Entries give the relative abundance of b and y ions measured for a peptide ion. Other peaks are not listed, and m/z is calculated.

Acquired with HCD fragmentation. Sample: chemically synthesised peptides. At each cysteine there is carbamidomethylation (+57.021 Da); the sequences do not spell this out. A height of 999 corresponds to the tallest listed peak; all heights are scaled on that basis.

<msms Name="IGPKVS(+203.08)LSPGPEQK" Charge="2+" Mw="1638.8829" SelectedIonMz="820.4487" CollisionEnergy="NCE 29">
<mass>147.113 275.171 396.261 495.329 501.267 558.288 655.341 735.396 742.373 855.457 1145.568</mass>
<relInt>60 200 220 360 100 80 999 230 430 90 180</relInt>
<label>"y1" "y2" "b4" "b5" "y4" "y5" "y6" "y12^2+" "y7" "y8" "y9"</label>
</msms>

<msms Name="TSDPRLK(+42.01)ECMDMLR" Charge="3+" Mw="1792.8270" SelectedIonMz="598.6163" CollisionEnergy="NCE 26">
<mass>175.119 189.087 304.114 419.243 485.254 534.270 565.269 665.311 745.867 803.381 825.342 846.897 954.384 969.500</mass>
<relInt>20 80 30 30 10 60 20 50 999 170 30 120 40 20</relInt>
<label>"y1" "b2" "b3" "y3" "b8^2+" "y4" "b9^2+" "y5" "y11^2+" "y12^2+" "y6" "y13^2+" "y7" "b8"</label>
</msms>

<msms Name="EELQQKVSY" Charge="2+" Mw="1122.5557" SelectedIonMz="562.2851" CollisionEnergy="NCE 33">
<mass>182.081 259.092 269.113 372.177 376.701 433.243 496.277 500.235 624.335 628.294 752.394 756.389 855.457 865.478 942.489</mass>
<relInt>989 709 999 80 40 60 420 80 360 80 170 40 190 160 60</relInt>
<label>"y1" "b2" "y2" "b3" "y6^2+" "y7^2+" "y4" "b4" "y5" "b5" "y6" "b6" "b7" "y7" "b8"</label>
</msms>

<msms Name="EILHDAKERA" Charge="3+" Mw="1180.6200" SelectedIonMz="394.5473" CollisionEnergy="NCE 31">
<mass>243.134 246.156 252.150 287.669 345.182 375.199 413.712 470.254 503.294 526.796 574.331 608.304 689.358 826.417</mass>
<relInt>30 70 220 529 90 430 999 410 160 30 150 20 340 20</relInt>
<label>"b2" "y2" "y4^2+" "y5^2+" "y6^2+" "y3" "y7^2+" "y8^2+" "y4" "y9^2+" "y5" "b5" "y6" "y7"</label>
</msms>

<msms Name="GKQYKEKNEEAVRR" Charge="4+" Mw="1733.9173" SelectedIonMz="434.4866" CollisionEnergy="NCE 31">
<mass>175.119 186.124 251.166 314.182 315.688 334.521 367.695 377.535 380.209 420.234 431.743 437.230 468.909 474.588 477.246 501.278 517.274 520.943 553.285 565.799 629.847 711.378</mass>
<relInt>454 545 409 182 272 91 45 45 227 636 45 999 91 726 136 726 863 91 45 908 590 136</relInt>
<label>"y1" "b2" "y4^2+" "b3" "y5^2+" "y8^3+" "b6^2+" "y9^3+" "y6^2+" "y10^3+" "b7^2+" "y7^2+" "b12^3+" "y11^3+" "b4" "y8^2+" "y12^3+" "b13^3+" "b9^2+" "y9^2+" "y10^2+" "y11^2+"</label>
</msms>

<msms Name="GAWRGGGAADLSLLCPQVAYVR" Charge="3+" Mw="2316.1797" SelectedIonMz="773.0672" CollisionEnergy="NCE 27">
<mass>175.119 274.187 416.737 437.251 450.210 471.246 496.753 506.752 508.288 528.268 550.268 553.295 585.289 606.810 607.356 663.352 713.348 735.415 743.367 767.408 784.385 802.927 832.468 899.412 923.978 992.498 1012.496 1099.528 1105.582 1212.612 1218.666 1305.698 1325.696 1485.727</mass>
<relInt>60 40 200 60 60 30 130 110 100 10 160 30 20 70 70 50 20 40 30 50 60 30 999 210 30 719 90 170 300 190 60 50 110 70</relInt>
<label>"y1" "y2" "y7^2+" "y3" "b10^2+" "b4" "y8^2+" "b11^2+" "y4" "b5" "b12^2+" "y9^2+" "b6" "b13^2+" "y5" "b14^2+" "b8" "y6" "b15^2+" "y13^2+" "b9" "y14^2+" "y7" "b10" "y18^2+" "y8" "b11" "b12" "y9" "b13" "y10" "y11" "b14" "b15"</label>
</msms>

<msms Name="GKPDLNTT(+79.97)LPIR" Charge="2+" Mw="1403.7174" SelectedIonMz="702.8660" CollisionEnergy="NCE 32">
<mass>175.119 186.124 288.203 385.256 398.203 498.340 511.287 610.308 780.402 894.444 1007.529 1219.608</mass>
<relInt>160 450 30 569 80 290 70 999 40 150 150 290</relInt>
<label>"y1" "b2" "y2" "y3" "b4" "y4" "b5" "y10^2+" "y6" "y7" "y8" "y10"</label>
</msms>